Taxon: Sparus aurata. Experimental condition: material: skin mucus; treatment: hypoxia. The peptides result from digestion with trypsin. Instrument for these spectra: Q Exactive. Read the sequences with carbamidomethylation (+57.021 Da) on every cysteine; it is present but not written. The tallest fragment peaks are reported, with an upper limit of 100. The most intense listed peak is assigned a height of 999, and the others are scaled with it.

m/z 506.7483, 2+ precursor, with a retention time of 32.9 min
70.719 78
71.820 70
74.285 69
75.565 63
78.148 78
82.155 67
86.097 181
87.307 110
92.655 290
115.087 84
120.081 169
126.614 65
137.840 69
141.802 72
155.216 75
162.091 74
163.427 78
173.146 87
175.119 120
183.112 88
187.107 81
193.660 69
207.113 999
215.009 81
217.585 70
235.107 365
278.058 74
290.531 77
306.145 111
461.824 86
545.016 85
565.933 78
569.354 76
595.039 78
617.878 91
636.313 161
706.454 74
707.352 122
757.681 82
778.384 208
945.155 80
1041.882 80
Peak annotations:
175.119  y1
636.313  y5
707.352  y6
778.384  y7
235.107  b2
306.145  b3
207.113  a2
86.097  Imm-L/I
120.081  Imm-F
Proposed sequence: SFAASTCIR
Assignment confidence: secure
Elemental formula: C42H69N13O14S
Calculated monoisotopic mass: 1011.4808 Da
Error: +1.3 ppm
Explained intensity: 47%
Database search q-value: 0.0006
From protein: Metalloendopeptidase (LOC115580129, A0A671UL10)
Order not shown by the fragments: S1-F2, S5-I8